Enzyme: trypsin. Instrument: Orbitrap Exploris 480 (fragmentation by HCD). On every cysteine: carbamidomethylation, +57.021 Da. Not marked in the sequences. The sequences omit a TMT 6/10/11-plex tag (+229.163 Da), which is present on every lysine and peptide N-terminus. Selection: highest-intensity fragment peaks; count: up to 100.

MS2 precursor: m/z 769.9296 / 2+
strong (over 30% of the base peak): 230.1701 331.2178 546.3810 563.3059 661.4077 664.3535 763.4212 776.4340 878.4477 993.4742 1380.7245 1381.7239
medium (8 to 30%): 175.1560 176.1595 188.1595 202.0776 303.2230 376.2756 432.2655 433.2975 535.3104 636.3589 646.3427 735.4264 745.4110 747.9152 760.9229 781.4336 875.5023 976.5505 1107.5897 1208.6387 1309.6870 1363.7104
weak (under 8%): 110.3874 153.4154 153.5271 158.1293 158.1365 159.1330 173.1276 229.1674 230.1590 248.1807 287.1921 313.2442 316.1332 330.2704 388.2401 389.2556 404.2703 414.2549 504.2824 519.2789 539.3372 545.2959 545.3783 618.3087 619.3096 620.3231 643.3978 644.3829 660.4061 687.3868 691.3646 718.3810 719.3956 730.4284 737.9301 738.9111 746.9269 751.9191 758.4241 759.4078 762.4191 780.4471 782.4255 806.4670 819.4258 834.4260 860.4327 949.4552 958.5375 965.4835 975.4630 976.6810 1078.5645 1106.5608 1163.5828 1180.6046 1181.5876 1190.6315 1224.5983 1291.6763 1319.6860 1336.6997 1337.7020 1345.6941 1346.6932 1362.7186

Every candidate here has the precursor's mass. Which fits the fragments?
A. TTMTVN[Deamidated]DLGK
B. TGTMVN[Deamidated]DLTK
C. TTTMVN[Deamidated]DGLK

TTMTVN[Deamidated]DLGK, labeled A.

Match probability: 0.99
Annotated peaks:
ion	m/z
intact tag	230.17
a(1)	303.22
b(1)	331.22
y(1)	376.28
a(2)	404.27
b(2)-H2O	414.25
b(2)	432.27
y(2)	433.30
a(3)	535.31
b(3)-H2O	545.30
y(3)	546.38
b(3)	563.31
a(4)	636.36
y(4)-H2O	643.40
y(4)-NH3	644.38
b(4)-H2O	646.34
y(4)	661.41
b(4)	664.35
a(5)	735.43
b(5)-H2O	745.41
y(5)-H2O	758.42
y(5)-NH3	759.41
precursor-H2O 2+	760.92
b(5)	763.42
y(5)	776.43
b(6)-H2O	860.43
y(6)	875.50
b(6)	878.45
y(7)-H2O	958.54
a(7)	965.48
b(7)-H2O	975.46
y(7)	976.55
b(7)	993.47
a(8)	1078.56
b(8)	1106.56
y(8)	1107.59
b(9)	1163.58
y(9)-H2O	1190.63
y(9)	1208.64